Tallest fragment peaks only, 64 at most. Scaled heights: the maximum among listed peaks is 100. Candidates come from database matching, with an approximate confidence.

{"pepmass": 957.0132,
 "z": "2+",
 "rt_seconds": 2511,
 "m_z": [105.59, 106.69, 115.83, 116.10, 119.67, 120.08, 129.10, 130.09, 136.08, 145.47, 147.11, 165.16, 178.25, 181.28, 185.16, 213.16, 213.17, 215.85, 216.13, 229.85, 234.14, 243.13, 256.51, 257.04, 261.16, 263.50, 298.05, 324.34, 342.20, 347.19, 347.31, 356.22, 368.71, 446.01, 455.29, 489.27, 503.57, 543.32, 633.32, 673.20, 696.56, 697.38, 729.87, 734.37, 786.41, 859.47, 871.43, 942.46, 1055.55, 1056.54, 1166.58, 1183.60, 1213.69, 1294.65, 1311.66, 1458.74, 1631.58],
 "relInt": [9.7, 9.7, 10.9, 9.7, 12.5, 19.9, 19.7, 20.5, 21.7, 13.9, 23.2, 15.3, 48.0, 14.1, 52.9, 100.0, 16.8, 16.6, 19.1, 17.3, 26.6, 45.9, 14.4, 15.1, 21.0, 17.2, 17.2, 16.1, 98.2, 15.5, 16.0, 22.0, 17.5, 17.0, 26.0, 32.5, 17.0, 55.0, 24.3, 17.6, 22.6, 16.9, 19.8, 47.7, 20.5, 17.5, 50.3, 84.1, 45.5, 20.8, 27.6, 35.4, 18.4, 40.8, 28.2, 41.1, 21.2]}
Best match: VLELFQQIAHTGGEGVSK - firm
Modified residues: none
Ion assignments: 213.16 = b2; 342.20 = b3; 942.46 = y10; 185.16 = a2; 871.43 = y9; 734.37 = y8; 243.13 = internal LE; 1055.55 = y11; 1458.74 = y14; 1294.65 = y13-NH3; 1183.60 = y12; 1311.66 = y13; 1166.58 = y12-NH3; 234.14 = y2; 455.29 = b4; 633.32 = y7; 147.11 = y1; 356.22 = internal LEL; 261.16 = internal LF; 130.09 = y1-NH3; 786.41 = y15^2; 120.08 = imm. F; 729.87 = y14^2; 129.10 = y1-H2O; 216.13 = y2-H2O

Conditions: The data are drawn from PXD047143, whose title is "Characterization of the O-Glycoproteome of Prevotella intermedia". Source organism: Prevotella intermedia ATCC 25611 = DSM 20706. Experimental condition: strain: ATCC 25611. Peptides were produced with trypsin as the protease. Measured on Orbitrap Fusion Lumos.